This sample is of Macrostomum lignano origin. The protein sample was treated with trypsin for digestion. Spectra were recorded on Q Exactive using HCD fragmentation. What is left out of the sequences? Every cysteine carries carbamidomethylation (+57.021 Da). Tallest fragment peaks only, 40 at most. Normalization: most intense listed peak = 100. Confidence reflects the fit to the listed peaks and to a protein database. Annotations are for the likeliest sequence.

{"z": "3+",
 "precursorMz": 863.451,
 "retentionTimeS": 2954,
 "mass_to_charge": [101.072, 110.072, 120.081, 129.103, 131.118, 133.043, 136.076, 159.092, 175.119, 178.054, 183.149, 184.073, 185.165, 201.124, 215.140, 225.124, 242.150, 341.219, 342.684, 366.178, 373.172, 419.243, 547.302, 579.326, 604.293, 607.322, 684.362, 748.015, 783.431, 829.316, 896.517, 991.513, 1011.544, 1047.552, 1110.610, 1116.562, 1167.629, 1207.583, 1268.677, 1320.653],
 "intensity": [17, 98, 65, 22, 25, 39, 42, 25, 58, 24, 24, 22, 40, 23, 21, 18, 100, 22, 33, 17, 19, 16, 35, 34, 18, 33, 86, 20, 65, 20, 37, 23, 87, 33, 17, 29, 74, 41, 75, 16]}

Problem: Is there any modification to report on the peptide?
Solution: None to report.

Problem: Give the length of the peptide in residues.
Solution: Residues: 22.

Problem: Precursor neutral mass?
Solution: Computed: 2587.331 Da. Method: (m/z − 1.00728) × 3.

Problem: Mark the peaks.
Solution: 175.119 (y1 +R) | 419.243 (y3 +MI) | 547.302 (y4 +Q) | 684.362 (y5 +H) | 342.684 (y5^2+) | 783.431 (y6 +V) | 896.517 (y7 +I) | 1011.544 (y8 +D) | 1110.610 (y9 +V) | 1167.629 (y10 +G) | 1268.677 (y11 +T) | 991.513 (y17^2+) | 242.150 (b2 +LQ) | 341.219 (b3 +V) | 607.322 (b5 +EH) | 1047.552 (b9) | 1207.583 (b10 +C) | 604.293 (b10^2+) | 1320.653 (b11 +I) | 225.124 (b2-NH3) | 579.326 (a5) | 215.140 (internal IT) | 366.178 (internal VEH) | 373.172 (internal TGVD) | 101.072 (immonium Q) | 110.072 (immonium H) | 133.043 (immonium C(cam))

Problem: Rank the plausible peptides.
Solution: LQVEHPITECITGVDIVHQMIR
Probability: 0.99

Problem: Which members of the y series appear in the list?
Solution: y1, y3, y4, y5, y6, y7, y8, y9, y10, y11 and y17.